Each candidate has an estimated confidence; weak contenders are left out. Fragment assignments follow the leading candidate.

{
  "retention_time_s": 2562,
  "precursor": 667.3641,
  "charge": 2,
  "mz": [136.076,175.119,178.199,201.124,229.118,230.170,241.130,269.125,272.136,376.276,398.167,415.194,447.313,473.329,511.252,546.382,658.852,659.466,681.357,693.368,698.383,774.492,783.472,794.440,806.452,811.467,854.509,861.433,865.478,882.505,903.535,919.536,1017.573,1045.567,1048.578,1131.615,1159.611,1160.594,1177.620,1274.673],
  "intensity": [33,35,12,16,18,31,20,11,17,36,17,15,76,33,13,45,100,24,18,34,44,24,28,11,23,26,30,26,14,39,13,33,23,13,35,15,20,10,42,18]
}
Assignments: y1 +R (175.119) | y6 (693.368) | y7 +I (806.452) | y8 +L (919.536) | y9 +E (1048.578) | y10 +E (1177.620) | b3 +REE (415.194) | b6 +LIG (698.383) | b7 +I (811.467) | b8 +A (882.505) | b9 +Y (1045.567) | b10 +N (1159.611) | y2-17 (272.136) | y10-17 (1160.594) | b2-17 (269.125) | b3-17 (398.167) | b4-17 (511.252) | b6-17 (681.357) | b7-17 (794.440) | b8-17 (865.478) | a7 (783.472) | a8 (854.509) | a9 (1017.573) | a10 (1131.615) | parent-17^2 (658.852) | imm. Y (136.076)
Likeliest peptide: REELIGIAYNR
Conf.: confident
Modifications: none
Matched intensity: 64%
Backbone bonds with an ion: 10 of 10
Organism: Mus musculus

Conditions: Source organism: Mus musculus. Sample conditions: run type: fraction series; material: liver; genotype: Hlcs floxed; time: 24 h fasted; tmt mix: eGFP-injected control and iCre-injected Hlcs liver knockout; fraction: 4. Digestion was done with trypsin. Peptides were fragmented with HCD and the spectra were recorded on Orbitrap Fusion Lumos.